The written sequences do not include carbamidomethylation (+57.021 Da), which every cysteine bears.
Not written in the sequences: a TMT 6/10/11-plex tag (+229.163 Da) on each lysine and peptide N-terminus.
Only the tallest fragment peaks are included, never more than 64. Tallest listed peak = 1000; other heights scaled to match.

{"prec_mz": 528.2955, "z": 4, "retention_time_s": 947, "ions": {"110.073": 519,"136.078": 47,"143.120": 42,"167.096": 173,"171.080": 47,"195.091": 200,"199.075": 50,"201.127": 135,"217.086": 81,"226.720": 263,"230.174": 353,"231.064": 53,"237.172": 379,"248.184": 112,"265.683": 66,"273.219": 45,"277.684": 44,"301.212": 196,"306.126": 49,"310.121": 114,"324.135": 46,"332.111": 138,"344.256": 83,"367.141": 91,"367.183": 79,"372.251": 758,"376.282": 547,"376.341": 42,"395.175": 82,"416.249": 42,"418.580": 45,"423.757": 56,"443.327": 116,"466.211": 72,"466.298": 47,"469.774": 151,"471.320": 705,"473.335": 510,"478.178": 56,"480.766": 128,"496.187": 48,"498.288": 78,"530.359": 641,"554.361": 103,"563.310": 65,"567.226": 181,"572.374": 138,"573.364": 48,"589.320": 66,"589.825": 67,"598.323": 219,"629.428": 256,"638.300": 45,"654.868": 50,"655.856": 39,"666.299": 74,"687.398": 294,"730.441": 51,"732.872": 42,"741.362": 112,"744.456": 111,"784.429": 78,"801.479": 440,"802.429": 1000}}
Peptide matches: {"AAVTDDIAEGHGDVGPK": "99%"}
Calculated monoisotopic mass: 2109.1108 Da | Mass error: +19.9 ppm | Explained intensity: 84% | Bonds covered: 15 of 16 | Measured neutral mass: 2109.153 Da | Stretches of unproven order: A8-E9
Annotation:
y1: 376.282
y2: 473.335
y2(2+): 237.172
y3: 530.359
y3(2+): 265.683
y4: 629.428
y5: 744.456
y6: 801.479
y7(2+): 469.774
y8(2+): 498.288
y10(2+): 598.323
y11(2+): 654.868
b1: 301.212
b2: 372.251
b3: 471.320
b4: 572.374
b5: 687.398
b6: 802.429
b13(2+): 741.362
y10-H2O(2+): 589.320
b4-H2O: 554.361
a1: 273.219
a2: 344.256
a3: 443.327
int. GH-CO: 167.096
int. GH: 195.091
int. TD-H2O: 199.075
int. VT: 201.127
int. TD: 217.086
int. DD: 231.064
int. EGH-H2O: 306.126
int. HGD: 310.121
int. EGH: 324.135
int. TDD: 332.111
int. GHGD: 367.141
int. AEGH: 395.175
imm H: 110.073
intact tag: 230.174
y10-H2O(2+) iso1: 589.825

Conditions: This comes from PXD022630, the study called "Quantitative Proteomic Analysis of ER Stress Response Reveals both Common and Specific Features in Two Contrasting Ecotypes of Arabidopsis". This one is from Arabidopsis thaliana. Recorded for this sample: material: whole seedlings. Proteins were subjected to digestion with trypsin. Data were collected with HCD fragmentation on Q Exactive.